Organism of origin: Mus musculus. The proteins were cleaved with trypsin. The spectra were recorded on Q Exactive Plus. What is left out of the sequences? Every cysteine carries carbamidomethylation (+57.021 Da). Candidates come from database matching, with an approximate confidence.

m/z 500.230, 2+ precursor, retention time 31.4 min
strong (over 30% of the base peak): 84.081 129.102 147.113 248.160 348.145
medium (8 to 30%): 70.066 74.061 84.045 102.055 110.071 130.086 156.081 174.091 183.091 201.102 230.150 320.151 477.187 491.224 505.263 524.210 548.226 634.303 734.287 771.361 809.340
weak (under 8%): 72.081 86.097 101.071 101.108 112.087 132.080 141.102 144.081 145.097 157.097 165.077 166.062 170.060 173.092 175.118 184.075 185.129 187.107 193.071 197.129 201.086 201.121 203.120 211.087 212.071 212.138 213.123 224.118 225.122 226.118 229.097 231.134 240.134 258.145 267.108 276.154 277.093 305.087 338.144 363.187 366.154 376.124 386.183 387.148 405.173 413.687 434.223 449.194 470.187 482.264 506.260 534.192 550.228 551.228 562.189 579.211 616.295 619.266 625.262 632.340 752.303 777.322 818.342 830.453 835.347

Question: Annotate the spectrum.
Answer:
147.11,y1+ +K
248.16,y2+ +T
363.19,y3+ +D
434.22,y4+ +A
505.26,y5+ +A
634.30,y6+ +E
771.36,y7+ +H
386.18,y7++
229.10,b1+ +(ac)-W
366.15,b2+ +H
752.30,b6+
129.10,y1-H2O+
130.09,y1-NH3+
230.15,y2-H2O+
231.13,y2-NH3+
616.30,y6-H2O+
348.15,b2-H2O+
477.19,b3-H2O+
548.23,b4-H2O+
619.27,b5-H2O+
734.29,b6-H2O+
201.10,a1+
491.22,parent-H2O++
173.09,internal EA-CO
201.09,internal EA
267.11,internal HE
338.14,internal HEA
387.15,internal EAAD
74.06,immonium T
84.05,immonium E-H2O
84.08,immonium K-NH3
101.11,immonium K
102.06,immonium E
110.07,immonium H

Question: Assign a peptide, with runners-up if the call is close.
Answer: (ac)-WHEAADTK
Certainty: probable

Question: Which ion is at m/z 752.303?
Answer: The signal at m/z 752.303 corresponds to b6+, namely the first 6 residues (WHEAAD), charge 1+.